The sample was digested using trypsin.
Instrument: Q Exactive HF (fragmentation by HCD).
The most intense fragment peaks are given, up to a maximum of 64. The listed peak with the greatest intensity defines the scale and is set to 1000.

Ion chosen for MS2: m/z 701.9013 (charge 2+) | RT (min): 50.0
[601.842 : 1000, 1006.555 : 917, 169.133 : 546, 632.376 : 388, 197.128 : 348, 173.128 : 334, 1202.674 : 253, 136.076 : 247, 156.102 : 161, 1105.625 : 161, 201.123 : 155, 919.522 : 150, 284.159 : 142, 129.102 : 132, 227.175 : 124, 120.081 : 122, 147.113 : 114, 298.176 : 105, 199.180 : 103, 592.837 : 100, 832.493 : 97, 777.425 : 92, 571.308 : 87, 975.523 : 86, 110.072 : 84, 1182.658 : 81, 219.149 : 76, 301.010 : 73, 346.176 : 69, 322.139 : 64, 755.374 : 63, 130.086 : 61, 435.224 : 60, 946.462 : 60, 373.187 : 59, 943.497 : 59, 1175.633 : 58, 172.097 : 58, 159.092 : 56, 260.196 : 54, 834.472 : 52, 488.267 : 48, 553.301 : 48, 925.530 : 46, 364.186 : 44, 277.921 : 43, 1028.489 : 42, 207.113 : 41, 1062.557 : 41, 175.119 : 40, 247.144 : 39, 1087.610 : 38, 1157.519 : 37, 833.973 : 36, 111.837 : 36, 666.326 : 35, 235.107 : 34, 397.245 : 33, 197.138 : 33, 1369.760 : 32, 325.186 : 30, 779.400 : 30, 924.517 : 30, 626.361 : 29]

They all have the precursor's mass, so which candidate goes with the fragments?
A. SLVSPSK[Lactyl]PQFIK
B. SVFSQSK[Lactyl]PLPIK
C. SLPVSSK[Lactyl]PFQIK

Best fit: C
Matching b and y ions: 9 for A, 2 for B and 13 for C.

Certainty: 0.90
Peak identities: Imm-F at 120.081; y1-H2O+ at 129.102; y1-NH3+ at 130.086; y1+ at 147.113; internal PV-CO at 169.133; a2+ at 173.128; internal PV at 197.128; b2+ at 201.123; y2+ at 260.196; internal PVS at 284.159; b3+ at 298.176; internal PFQ at 373.187; b4+ at 397.245; b6-H2O+ at 553.301; b6+ at 571.308; y10-H2O++ at 592.837; y10++ at 601.842; y5+ at 632.376; y6+ at 832.493; y7+ at 919.522; y8+ at 1006.555; y9-H2O+ at 1087.610; y9+ at 1105.625; y10+ at 1202.674